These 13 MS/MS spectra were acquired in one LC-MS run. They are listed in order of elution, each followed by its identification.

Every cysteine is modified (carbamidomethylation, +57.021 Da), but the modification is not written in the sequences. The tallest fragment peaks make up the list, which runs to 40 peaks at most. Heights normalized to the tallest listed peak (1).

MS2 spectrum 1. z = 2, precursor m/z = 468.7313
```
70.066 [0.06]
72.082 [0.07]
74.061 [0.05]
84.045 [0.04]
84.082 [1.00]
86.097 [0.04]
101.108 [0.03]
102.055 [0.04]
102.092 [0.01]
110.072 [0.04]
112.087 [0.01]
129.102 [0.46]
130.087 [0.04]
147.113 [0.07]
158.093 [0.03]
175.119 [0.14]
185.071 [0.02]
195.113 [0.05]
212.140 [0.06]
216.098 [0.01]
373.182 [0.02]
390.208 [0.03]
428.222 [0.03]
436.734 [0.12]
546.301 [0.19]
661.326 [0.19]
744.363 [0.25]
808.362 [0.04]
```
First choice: KM(+15.99)DGVNTR
Certainty: 99%
Lower-ranked matches: none
Mods: oxidation on M2
Calculated monoisotopic mass: 935.4495 Da
Explained intensity: 71%
Bond coverage: 5 of 7
Peak labels: y1 = 175.119; y3 = 390.208; y5 = 546.301; y6 = 661.326; y7 = 808.362; y1-NH3 = 158.093; y3-NH3 = 373.182; y7-CH4SO = 744.363; b2-CH4SO = 212.140; a1 = 101.108; p-CH4SO^2 = 436.734; Imm-V = 72.082; Imm-T = 74.061; Imm-K-NH3 = 84.082; Imm-R-NH3 = 112.087

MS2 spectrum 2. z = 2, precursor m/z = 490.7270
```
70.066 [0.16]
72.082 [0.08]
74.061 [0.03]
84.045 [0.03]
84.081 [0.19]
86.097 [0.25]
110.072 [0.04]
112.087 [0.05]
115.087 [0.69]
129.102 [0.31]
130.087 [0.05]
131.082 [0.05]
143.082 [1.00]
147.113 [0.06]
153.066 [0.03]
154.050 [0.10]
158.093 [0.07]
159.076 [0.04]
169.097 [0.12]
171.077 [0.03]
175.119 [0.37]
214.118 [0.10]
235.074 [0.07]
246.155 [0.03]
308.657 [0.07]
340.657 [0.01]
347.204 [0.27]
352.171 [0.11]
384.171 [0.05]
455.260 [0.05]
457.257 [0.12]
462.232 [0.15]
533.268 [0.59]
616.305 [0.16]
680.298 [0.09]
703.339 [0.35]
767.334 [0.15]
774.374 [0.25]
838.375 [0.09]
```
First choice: AAASM(+15.99)ADTAR
Certainty: 99%
Lower-ranked matches: none
Mods: oxidation on M5
Calculated monoisotopic mass: 979.4393 Da
Explained intensity: 75%
Bond coverage: 8 of 9
Peak labels: y1 = 175.119; y2 = 246.155; y3 = 347.204; y4 = 462.232; y5 = 533.268; y6 = 680.298; y6^2 = 340.657; y7 = 767.334; y7^2 = 384.171; y8 = 838.375; b2 = 143.082; b3 = 214.118; y1-NH3 = 158.093; y6-CH4SO = 616.305; y6-CH4SO^2 = 308.657; y7-CH4SO = 703.339; y7-CH4SO^2 = 352.171; y8-CH4SO = 774.374; a2 = 115.087; internal AS-CO = 131.082; internal AS = 159.076; internal SM(+15.99) = 235.074; Imm-T = 74.061; Imm-R-NH3 = 112.087

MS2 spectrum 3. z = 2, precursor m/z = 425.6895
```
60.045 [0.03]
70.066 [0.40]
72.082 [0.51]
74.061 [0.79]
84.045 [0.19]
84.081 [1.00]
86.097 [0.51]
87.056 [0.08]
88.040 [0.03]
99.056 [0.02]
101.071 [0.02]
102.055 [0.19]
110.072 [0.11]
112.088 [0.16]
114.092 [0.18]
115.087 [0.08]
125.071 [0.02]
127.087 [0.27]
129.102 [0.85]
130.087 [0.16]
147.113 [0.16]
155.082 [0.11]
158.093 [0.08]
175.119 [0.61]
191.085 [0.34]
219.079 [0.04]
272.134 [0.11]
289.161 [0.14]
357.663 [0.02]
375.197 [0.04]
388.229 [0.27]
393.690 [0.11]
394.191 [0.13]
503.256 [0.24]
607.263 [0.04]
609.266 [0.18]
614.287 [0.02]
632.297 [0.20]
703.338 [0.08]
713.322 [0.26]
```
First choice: M(+15.99)AEDVNR
Certainty: 99%
Lower-ranked matches: none
Mods: oxidation on M1
Calculated monoisotopic mass: 849.3651 Da
Explained intensity: 40%
Bond coverage: 6 of 6
Peak labels: y1 = 175.119; y2 = 289.161; y3 = 388.229; y4 = 503.256; y5 = 632.297; y6 = 703.338; b2 = 219.079; y1-NH3 = 158.093; y2-NH3 = 272.134; y5-H2O = 614.287; b2-CH4SO = 155.082; a2 = 191.085; p-CH4SO^2 = 393.690; Imm-V = 72.082; Imm-E-H2O = 84.045; Imm-N = 87.056; Imm-D = 88.040; Imm-E = 102.055; Imm-R-NH3 = 112.088

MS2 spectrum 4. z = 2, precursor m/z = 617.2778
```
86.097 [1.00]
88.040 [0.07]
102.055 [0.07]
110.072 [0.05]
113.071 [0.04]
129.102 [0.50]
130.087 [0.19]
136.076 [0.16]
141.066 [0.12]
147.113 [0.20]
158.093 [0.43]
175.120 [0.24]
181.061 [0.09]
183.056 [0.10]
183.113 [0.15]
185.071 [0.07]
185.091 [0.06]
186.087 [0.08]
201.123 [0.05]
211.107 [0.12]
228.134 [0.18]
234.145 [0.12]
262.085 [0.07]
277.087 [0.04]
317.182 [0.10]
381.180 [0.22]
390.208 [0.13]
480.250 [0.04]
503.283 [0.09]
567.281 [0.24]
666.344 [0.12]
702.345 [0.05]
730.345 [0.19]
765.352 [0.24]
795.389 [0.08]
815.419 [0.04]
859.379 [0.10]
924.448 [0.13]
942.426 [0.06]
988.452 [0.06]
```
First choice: LNM(+15.99)EYSVM(+15.99)SK
Certainty: 99%
Lower-ranked matches: none
Mods: oxidation on M3 and oxidation on M8
Calculated monoisotopic mass: 1232.5417 Da
Explained intensity: 64%
Bond coverage: 8 of 9
Peak labels: y1 = 147.113; y2 = 234.145; y3 = 381.180; y4 = 480.250; y5 = 567.281; y6 = 730.345; y7 = 859.379; b2 = 228.134; y1-H2O = 129.102; y1-NH3 = 130.087; y3-CH4SO = 317.182; y5-CH4SO = 503.283; y6-CH4SO = 666.344; y7-CH4SO = 795.389; y8-CH4SO = 942.426; b2-NH3 = 211.107; internal NM(+15.99) = 262.085; internal M(+15.99)E = 277.087; Imm-L/I = 86.097; Imm-E = 102.055; Imm-Y = 136.076

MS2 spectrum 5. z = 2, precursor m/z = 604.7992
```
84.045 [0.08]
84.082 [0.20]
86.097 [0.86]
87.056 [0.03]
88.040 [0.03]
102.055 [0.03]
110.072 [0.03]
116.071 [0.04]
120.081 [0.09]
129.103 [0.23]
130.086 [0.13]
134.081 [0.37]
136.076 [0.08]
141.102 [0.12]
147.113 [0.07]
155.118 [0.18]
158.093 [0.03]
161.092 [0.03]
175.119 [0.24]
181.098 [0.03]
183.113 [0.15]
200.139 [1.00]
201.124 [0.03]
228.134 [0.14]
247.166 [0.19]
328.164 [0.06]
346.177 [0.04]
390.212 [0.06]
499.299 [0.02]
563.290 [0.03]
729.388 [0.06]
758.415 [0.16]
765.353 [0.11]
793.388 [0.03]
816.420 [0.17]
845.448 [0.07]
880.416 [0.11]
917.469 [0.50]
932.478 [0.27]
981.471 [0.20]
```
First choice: NITSTEQM(+15.99)LR
Certainty: 98%
Lower-ranked matches: none
Mods: oxidation on M8
Calculated monoisotopic mass: 1207.5867 Da
Explained intensity: 56%
Bond coverage: 5 of 9
Peak labels: y1 = 175.119; y4 = 563.290; y6 = 793.388; y7 = 880.416; y8 = 981.471; b2 = 228.134; y1-NH3 = 158.093; y4-CH4SO = 499.299; y6-CH4SO = 729.388; y7-CH4SO = 816.420; y8-CH4SO = 917.469; a1 = 87.056; a2 = 200.139; Imm-E-H2O = 84.045; Imm-L/I = 86.097; Imm-E = 102.055

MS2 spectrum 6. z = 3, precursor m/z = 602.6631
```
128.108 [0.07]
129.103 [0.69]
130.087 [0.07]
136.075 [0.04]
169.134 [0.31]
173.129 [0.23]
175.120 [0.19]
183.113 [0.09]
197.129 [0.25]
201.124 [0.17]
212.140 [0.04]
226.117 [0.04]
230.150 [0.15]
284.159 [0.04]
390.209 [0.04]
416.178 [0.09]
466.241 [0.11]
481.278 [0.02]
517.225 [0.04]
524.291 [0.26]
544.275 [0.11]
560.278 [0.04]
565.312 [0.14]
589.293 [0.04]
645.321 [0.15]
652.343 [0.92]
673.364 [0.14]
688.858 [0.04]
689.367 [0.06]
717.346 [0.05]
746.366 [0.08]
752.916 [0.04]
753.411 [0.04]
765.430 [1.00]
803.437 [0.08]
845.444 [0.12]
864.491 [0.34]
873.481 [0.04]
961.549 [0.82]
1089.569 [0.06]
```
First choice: VTTKGDDKPVISVQYR
Certainty: 99%
Lower-ranked matches: none
Mods: none
Calculated monoisotopic mass: 1804.9683 Da
Explained intensity: 73%
Bond coverage: 11 of 15
Peak labels: y1 = 175.120; y3 = 466.241; y4 = 565.312; y5 = 652.343; y6 = 765.430; y7 = 864.491; y8 = 961.549; y8^2 = 481.278; y12^2 = 688.858; y13^2 = 752.916; y14^2 = 803.437; b2 = 201.124; b7 = 717.346; b8 = 845.444; b2-H2O = 183.113; b3-H2O = 284.159; a2 = 173.129; internal PV-CO = 169.134; internal PV = 197.129; internal TK-H2O = 212.140; internal TK = 230.150; internal KGDD = 416.178; Imm-Y = 136.075; y13^2 13C = 753.411

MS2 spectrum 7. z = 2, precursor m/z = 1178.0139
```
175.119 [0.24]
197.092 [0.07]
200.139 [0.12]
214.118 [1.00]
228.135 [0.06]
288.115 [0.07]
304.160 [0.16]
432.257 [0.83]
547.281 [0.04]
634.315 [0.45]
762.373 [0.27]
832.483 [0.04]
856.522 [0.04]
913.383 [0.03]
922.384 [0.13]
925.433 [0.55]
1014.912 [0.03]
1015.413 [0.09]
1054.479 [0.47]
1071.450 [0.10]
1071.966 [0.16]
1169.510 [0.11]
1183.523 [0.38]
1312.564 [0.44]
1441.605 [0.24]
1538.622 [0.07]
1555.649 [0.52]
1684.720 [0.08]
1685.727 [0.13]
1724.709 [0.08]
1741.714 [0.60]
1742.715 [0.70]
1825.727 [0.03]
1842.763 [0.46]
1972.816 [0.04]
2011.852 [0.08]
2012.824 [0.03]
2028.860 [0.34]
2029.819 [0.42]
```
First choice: VNIGETGENEEEEYQSDKER
Certainty: 99%
Lower-ranked matches: none
Mods: none
Calculated monoisotopic mass: 2354.0146 Da
Explained intensity: 82%
Bond coverage: 16 of 19
Peak labels: y1 = 175.119; y2 = 304.160; y3 = 432.257; y4 = 547.281; y5 = 634.315; y6 = 762.373; y7 = 925.433; y8 = 1054.479; y9 = 1183.523; y10 = 1312.564; y11 = 1441.605; y12 = 1555.649; y14 = 1741.714; y15 = 1842.763; y17^2 = 1014.912; y18^2 = 1071.450; b2 = 214.118; y12-NH3 = 1538.622; y15-NH3 = 1825.727; b2-NH3 = 197.092; p-NH3^2 = 1169.510; internal NI-CO = 200.139; internal NI = 228.135; y14 13C = 1742.715

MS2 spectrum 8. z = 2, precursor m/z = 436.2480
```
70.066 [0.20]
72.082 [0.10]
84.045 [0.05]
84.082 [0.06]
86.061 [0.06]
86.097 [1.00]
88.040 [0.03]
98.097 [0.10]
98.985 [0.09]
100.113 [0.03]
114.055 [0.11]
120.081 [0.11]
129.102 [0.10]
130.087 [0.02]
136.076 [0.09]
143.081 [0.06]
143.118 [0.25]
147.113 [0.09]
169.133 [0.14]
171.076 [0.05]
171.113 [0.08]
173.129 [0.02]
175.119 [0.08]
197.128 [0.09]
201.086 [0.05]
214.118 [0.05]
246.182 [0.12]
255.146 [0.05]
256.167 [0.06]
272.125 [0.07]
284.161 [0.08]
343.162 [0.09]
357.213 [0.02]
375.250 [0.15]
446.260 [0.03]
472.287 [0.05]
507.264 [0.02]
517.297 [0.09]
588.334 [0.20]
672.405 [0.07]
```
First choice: (+42.01)-AGLAAAEVK
Certainty: 99%
Lower-ranked matches: none
Mods: acetylation on the N-terminus
Calculated monoisotopic mass: 870.4811 Da
Explained intensity: 68%
Bond coverage: 7 of 8
Peak labels: y1 = 147.113; y2 = 246.182; y4 = 446.260; y5 = 517.297; y6 = 588.334; b1 = 114.055; b2 = 171.076; b3 = 284.161; y1-H2O = 129.102; y1-NH3 = 130.087; y3-H2O = 357.213; a1 = 86.061; a2 = 143.081; a3 = 256.167; internal GL-CO = 143.118; internal GL = 171.113; internal AE = 201.086; internal AAA = 214.118; internal AAE = 272.125; internal AAAE = 343.162; Imm-V = 72.082; Imm-E-H2O = 84.045; Imm-K-NH3 = 84.082; Imm-L/I = 86.097

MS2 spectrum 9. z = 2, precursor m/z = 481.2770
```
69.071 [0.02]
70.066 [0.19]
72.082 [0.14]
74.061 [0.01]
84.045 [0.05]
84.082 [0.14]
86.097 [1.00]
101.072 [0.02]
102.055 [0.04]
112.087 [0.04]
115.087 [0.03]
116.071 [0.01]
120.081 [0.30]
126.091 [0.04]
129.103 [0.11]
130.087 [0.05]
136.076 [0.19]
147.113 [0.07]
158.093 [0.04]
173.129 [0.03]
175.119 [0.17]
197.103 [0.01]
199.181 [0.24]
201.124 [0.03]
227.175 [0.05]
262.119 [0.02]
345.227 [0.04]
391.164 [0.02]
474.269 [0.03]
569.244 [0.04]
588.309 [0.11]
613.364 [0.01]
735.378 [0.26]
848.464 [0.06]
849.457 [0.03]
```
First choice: ILFNEVAR
Certainty: 99%
Lower-ranked matches: none
Mods: none
Calculated monoisotopic mass: 960.5393 Da
Explained intensity: 72%
Bond coverage: 6 of 7
Peak labels: y1 = 175.119; y3 = 345.227; y4 = 474.269; y5 = 588.309; y6 = 735.378; y7 = 848.464; b2 = 227.175; y1-NH3 = 158.093; a2 = 199.181; internal FN = 262.119; internal FNE = 391.164; Imm-V = 72.082; Imm-E-H2O = 84.045; Imm-L/I = 86.097; Imm-E = 102.055; Imm-R-NH3 = 112.087; Imm-F = 120.081

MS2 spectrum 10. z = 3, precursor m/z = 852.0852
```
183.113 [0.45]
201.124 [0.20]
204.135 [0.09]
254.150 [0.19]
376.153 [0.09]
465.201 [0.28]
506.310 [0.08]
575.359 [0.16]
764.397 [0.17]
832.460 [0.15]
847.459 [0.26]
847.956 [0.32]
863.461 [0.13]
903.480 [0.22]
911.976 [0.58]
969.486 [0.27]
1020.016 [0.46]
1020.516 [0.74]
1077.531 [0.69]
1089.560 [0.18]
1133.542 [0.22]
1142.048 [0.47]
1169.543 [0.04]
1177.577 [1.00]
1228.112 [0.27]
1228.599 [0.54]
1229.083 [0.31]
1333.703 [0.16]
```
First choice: VTAEDTDEGFRPTSGKVEEIAFR
Certainty: 99%
Lower-ranked matches: none
Mods: none
Calculated monoisotopic mass: 2553.2347 Da
Explained intensity: 77%
Bond coverage: 12 of 22
Peak labels: y4 = 506.310; y6 = 764.397; y7 = 863.461; y12 = 1333.703; y15^2 = 847.459; y16^2 = 911.976; y17^2 = 969.486; y18^2 = 1020.016; y19^2 = 1077.531; y20^2 = 1142.048; y21^2 = 1177.577; y22^2 = 1228.112; b2 = 201.124; y20-NH3^2 = 1133.542; b2-H2O = 183.113; b3-H2O = 254.150; y15^2 13C = 847.956; y18^2 13C = 1020.516

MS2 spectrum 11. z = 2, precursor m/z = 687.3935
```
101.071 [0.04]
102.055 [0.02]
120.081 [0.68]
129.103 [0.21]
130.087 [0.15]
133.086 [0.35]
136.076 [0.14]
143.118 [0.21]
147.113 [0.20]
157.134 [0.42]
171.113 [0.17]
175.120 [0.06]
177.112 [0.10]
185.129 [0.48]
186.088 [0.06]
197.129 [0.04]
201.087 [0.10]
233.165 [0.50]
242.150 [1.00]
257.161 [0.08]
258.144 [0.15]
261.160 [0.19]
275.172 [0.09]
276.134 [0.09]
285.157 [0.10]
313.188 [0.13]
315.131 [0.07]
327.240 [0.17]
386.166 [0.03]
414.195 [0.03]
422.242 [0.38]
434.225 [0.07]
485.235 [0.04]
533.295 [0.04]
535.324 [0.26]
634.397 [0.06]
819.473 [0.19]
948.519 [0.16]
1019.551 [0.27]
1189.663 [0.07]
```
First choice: IAGLAEGQVIFQK
Certainty: 99%
Lower-ranked matches: none
Mods: none
Calculated monoisotopic mass: 1372.7715 Da
Explained intensity: 86%
Bond coverage: 10 of 12
Peak labels: y1 = 147.113; y2 = 275.172; y3 = 422.242; y4 = 535.324; y5 = 634.397; y7 = 819.473; y8 = 948.519; y9 = 1019.551; y11 = 1189.663; b2 = 185.129; b3 = 242.150; y1-H2O = 129.103; y1-NH3 = 130.087; y2-H2O = 257.161; y2-NH3 = 258.144; a2 = 157.134; internal GL-CO = 143.118; internal GL = 171.113; internal GQ = 186.088; internal AE = 201.087; internal IF-CO = 233.165; internal IF = 261.160; internal FQ = 276.134; internal GQV = 285.157; internal AGLA = 313.188; internal EGQ = 315.131; internal AEGQ = 386.166; Imm-Q = 101.071; Imm-E = 102.055; Imm-F = 120.081

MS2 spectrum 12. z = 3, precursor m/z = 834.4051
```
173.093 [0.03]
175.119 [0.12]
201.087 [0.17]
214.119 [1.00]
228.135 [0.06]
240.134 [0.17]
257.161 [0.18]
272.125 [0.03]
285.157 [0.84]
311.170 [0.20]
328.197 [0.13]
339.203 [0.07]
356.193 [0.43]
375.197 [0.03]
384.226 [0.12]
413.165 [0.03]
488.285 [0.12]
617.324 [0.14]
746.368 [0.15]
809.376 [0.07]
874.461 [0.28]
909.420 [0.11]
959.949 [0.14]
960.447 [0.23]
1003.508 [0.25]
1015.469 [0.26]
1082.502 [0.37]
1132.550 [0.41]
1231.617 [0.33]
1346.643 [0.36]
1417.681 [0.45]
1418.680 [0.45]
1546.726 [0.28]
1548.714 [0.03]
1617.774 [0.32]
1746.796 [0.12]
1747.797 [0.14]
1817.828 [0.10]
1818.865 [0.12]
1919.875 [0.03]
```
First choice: AAAAAVQTAEAEADVEEKEELAER
Certainty: 99%
Lower-ranked matches: none
Mods: none
Calculated monoisotopic mass: 2500.1929 Da
Explained intensity: 87%
Bond coverage: 19 of 23
Peak labels: y1 = 175.119; y3 = 375.197; y4 = 488.285; y5 = 617.324; y6 = 746.368; y7 = 874.461; y8 = 1003.508; y9 = 1132.550; y10 = 1231.617; y11 = 1346.643; y12 = 1417.681; y13 = 1546.726; y14 = 1617.774; y14^2 = 809.376; y15 = 1746.796; y16 = 1817.828; y16^2 = 909.420; y17^2 = 959.949; b3 = 214.119; b4 = 285.157; b5 = 356.193; y18-NH3^2 = 1015.469; a4 = 257.161; a5 = 328.197; internal TA = 173.093; internal AE = 201.087; internal VQ = 228.135; internal AEA = 272.125; y17^2 13C = 960.447; y12 13C = 1418.680; y15 13C = 1747.797

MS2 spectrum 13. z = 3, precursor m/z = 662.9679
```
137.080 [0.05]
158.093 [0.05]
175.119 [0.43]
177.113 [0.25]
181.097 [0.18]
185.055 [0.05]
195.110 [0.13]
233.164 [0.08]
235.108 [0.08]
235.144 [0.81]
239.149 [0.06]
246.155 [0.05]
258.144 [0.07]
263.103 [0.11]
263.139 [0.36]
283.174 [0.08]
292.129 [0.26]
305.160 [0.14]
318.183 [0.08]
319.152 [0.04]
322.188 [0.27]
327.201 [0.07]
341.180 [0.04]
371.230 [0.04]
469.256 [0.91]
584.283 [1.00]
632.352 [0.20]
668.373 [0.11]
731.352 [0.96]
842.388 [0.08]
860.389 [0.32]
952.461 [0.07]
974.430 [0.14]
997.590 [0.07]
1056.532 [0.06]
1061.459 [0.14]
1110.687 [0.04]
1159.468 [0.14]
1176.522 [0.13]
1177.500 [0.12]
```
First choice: YVYQTGVDSNEFDFFR
Certainty: 99%
Lower-ranked matches: none
Mods: none
Calculated monoisotopic mass: 1985.8796 Da
Explained intensity: 76%
Bond coverage: 9 of 15
Peak labels: y1 = 175.119; y2 = 322.188; y3 = 469.256; y4 = 584.283; y5 = 731.352; y6 = 860.389; y7 = 974.430; y8 = 1061.459; b2 = 263.139; y1-NH3 = 158.093; y2-NH3 = 305.160; y6-H2O = 842.388; y9-NH3 = 1159.468; a2 = 235.144; internal FD-CO = 235.108; internal TGV = 258.144; internal FD = 263.103; internal YQ = 292.129

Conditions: Sample: Leishmania mexicana MHOM/GT/2001/U1103. The study defines the protein composition of the Leishmania mexicana promastigote flagellum. Promastigotes were deflagellated by calcium shock and mechanical shearing; isolated flagella and deflagellated cell bodies were each split into detergent-soluble and detergent-insoluble fractions, and the four fractions were compared by label-free spectral index quantitation (SINQ) to find proteins enriched in each. Calcium shock and shearing, sucrose gradient centrifugation, 1% octylglucoside soluble/insoluble split; SDS-PAGE lanes cut into eight gel slices, TCEP/iodoacetamide, PNGase F deglycosylation, trypsin digestion, C18 desalting; Ultimate 3000 RSLCnano coupled to Q Exactive Orbitrap. Conditions of this sample: run type: fraction series; time: promastigote stage; material: deflagellated cell bodies; extract: detergent-soluble (1% octylglucoside supernatant); fraction: gel slice 3. Proteolytic enzyme: trypsin. Source instrument: Q Exactive.